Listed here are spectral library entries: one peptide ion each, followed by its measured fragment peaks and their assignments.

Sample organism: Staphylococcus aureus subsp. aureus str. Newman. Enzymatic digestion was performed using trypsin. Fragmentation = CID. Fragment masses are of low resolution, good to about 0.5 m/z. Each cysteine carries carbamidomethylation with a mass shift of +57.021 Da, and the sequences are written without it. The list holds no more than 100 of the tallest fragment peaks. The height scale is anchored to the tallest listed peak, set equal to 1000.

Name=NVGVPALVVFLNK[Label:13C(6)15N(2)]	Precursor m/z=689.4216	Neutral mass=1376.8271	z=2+
m/z (Th)	Int.	label
197.13	15
214.05	63	b2
271.12	103	b3
325.19	16
341.17	19
342.20	66	a4
370.22	165	b4
504.83	44	y9(2+)
529.39	39	y4
628.53	33	y5
632.48	11
634.51	10
637.54	25
651.40	18
663.51	11
671.42	13
672.11	13
680.30	21
709.16	10
721.51	24
727.55	24	y6
733.50	16
750.68	11
801.32	14
846.92	19
849.70	19
857.61	26
868.53	11
911.70	11
914.09	17
916.46	10
925.53	60
1007.91	119
1008.74	1000	y9
1009.34	75
1038.68	20
1107.85	21	y10
1151.89	17
1163.84	15
1164.83	220	y11
$$$$
Posterior probability: 0.99

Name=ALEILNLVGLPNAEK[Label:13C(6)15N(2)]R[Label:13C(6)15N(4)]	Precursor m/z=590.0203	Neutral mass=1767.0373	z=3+
m/z (Th)	Int.	label
185.12	24
314.24	20
423.38	12
427.31	26	b4
444.35	11
451.75	45	y8(2+)
470.05	25
474.44	10
489.97	15
501.24	46	y9(2+)
503.38	13
512.37	27	a5
517.20	12
522.59	34
528.68	17
533.17	21
550.74	17
553.36	11
555.56	16
557.93	31	y10(2+)
561.59	12
562.50	17
566.38	33
569.79	22
572.49	41
573.43	23
577.93	66
580.71	18
614.87	118	y11(2+)
626.89	11
654.79	12
667.40	11
671.39	268	y12(2+)
672.03	18
676.85	11
685.64	30
691.71	11
696.45	16
698.37	12
704.46	13
710.42	10
715.02	22
726.30	14
727.93	311	y13(2+)
728.56	20
735.64	14
739.90	10
743.10	15
783.48	47
784.21	11
792.52	1000	y14(2+) or b15(2+)
793.67	12
809.49	10
810.66	19
819.60	10
$$$$
Posterior probability: 0.99

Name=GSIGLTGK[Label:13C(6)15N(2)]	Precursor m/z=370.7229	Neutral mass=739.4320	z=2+
m/z (Th)	Int.	label
117.11	17
129.03	54
130.12	33
137.06	17
145.06	59	b2
147.14	48
155.12	19
167.07	20
168.06	36
185.10	86
196.11	70
212.10	47	y2
213.15	16
224.13	59
239.08	62
240.10	268	b3-H2O
242.19	23
251.17	17
257.13	47
258.17	73	b3
263.49	40
274.30	24
275.34	19
282.23	17
284.22	16
287.30	17
290.47	27
291.27	27
297.21	20	b4-H2O
298.64	413	y6(2+)
302.26	35
313.25	107	y3
315.20	63	b4
321.26	27
324.30	24
326.35	20
334.18	30
335.19	89
336.18	30
337.11	22
338.50	17
339.43	48
340.28	16
341.36	16
342.24	73
343.41	25
347.42	25
348.26	21
349.21	31
351.44	27
352.34	227
353.20	254
354.22	35
355.56	51
356.41	35
358.50	94
359.51	27
361.67	1000	precursor-H2O(2+)
362.77	16
364.10	151
388.26	33
400.02	21
410.16	43
417.15	18
421.53	21
422.41	19
424.46	23
426.19	126	y4
428.31	62	b5
433.12	35
433.97	19
438.18	24
441.62	23
442.40	21
445.26	19
450.59	16
455.63	22
456.48	96
461.18	19
465.37	18
466.33	120	y5-NH3
467.42	16	y5-NH3 13C
470.64	19
482.16	59
483.34	926	y5
486.04	22
490.44	26
498.54	21
499.34	26
506.02	23
511.40	20
517.30	71
529.32	44	b6
546.06	18
551.38	23
566.40	25
594.39	208
595.41	67
596.42	348	y6
612.37	38
$$$$
Posterior probability: 0.99

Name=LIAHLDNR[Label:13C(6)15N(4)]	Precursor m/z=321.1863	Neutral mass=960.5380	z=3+
m/z (Th)	Int.	label
104.07	18
136.13	12
185.17	10
190.06	11
199.17	200	a2
209.14	13
217.14	116
218.12	21
227.16	87	b2
232.20	16
238.71	11
242.14	26
245.13	108
246.14	15
256.74	13
258.13	22
264.04	33	y4(2+)
271.97	11
276.29	13
296.81	94
299.15	39	y2
301.50	107
303.07	44
304.25	20
309.31	27
312.00	63
312.74	16
315.06	40
328.63	13
329.77	70
332.61	42
343.79	15
350.74	22
359.47	14
368.19	1000	y6(2+)
373.24	11
379.35	21
380.39	14
389.57	17
390.29	11
396.32	247	y3-H2O
397.30	61	y3-H2O 13C
399.27	23
410.10	56
410.90	16
412.29	10
414.31	18
416.52	12
424.76	412	y7(2+)
435.26	16
437.15	39
445.60	17
486.28	16
509.39	116
510.39	33
527.33	30	y4
550.32	14
$$$$
Posterior probability: 0.99

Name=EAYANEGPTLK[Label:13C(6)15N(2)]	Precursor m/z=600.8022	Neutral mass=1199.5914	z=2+
m/z (Th)	Int.	label
200.14	63
201.10	29
228.10	31
243.17	26
244.15	23
268.16	69	y2
301.10	40
318.09	116
341.26	41
346.09	324	b3-H2O
349.18	73
359.25	39
364.22	71	b3
369.38	33	y3
372.17	25
389.23	39
417.17	264	b4-H2O
419.21	34
422.22	31
425.36	24
435.14	48	b4
465.41	30
466.31	322	y4
470.36	25
478.09	41
479.16	24
484.78	31
485.99	52
486.94	25
487.78	106
492.13	215
493.44	22
500.71	583	y9(2+)
505.57	37
512.72	37
514.37	27
518.41	75
521.73	83
522.45	105
523.42	937	y5
524.33	22	y5 13C
531.18	219	b5-H2O
532.24	66
536.24	43
544.42	35
549.12	31
551.53	24
553.53	23
555.58	23
564.61	37
565.38	26
568.56	28
569.44	45
571.21	33
572.05	30
573.13	33
574.21	106
577.67	31
578.72	94
582.68	442
583.31	382
591.57	429	precursor-H2O(2+)
592.46	92
633.44	107
634.54	54
643.30	28
652.35	570	y6
659.65	23
660.28	608	b6-H2O
661.23	92	b6-H2O 13C
678.26	93	b6
700.35	68
717.30	91	b7-H2O
718.36	53
729.24	39
732.48	137
735.38	34	b7
748.56	100
749.55	150
765.53	84
766.46	1000	y7
819.47	33	y8-H2O
820.53	95	y8-NH3
836.62	48
837.51	504	y8
861.54	138
897.56	28
898.49	32
915.47	26	b9-H2O
916.46	23
928.53	30
933.54	23	b9
974.62	153
983.64	23
993.55	55
1000.65	274	y9
1010.55	156
1011.50	87
1028.47	56	b10-H2O
1046.53	26	b10
$$$$
Posterior probability: 0.99